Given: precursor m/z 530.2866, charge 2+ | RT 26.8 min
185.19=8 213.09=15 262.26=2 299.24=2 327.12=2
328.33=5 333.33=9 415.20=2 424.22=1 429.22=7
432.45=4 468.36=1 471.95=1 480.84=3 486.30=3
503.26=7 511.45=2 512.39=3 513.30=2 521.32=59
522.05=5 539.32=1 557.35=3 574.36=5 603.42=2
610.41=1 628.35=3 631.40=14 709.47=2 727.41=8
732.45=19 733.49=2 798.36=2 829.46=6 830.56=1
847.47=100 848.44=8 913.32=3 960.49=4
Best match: VLDTGAAVADK, 99%
Mods: none | Chemical formula: C45H78N12O17 | Calculated monoisotopic mass: 1058.5608 Da | Mass error: -2.0 ppm | Explained intensity: 90% | Cleavages seen: 9 of 10 | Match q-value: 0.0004 | Measured neutral mass: 1058.559 Da
Ion assignments: y9 at 847.47 | parent-18^2 at 521.32 | y8 at 732.45 | b2 at 213.09 | y7 at 631.40 | y3 at 333.33 | y9 M+1 at 848.44 | b8 at 727.41 | a2 at 185.19 | y5 at 503.26 | b4 at 429.22 | y9-18 at 829.46 | y6 at 574.36 | b3 at 328.33 | y4 at 432.45 | y10 at 960.49 | b7 at 628.35 | y10^2 at 480.84 | y8 M+1 at 733.49 | b8-18 at 709.47 | b9 at 798.36 | y2 at 262.26 | b7-18 at 610.41 | y9-18 M+1 at 830.56 | b6-18 at 539.32

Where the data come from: This sample is of Bacteroides thetaiotaomicron origin. Sample details: strain: 3731. Cleaved with trypsin. Which instrument and fragmentation? LTQ Orbitrap Classic and CID. MS2 resolution: low (0.5 m/z tolerance).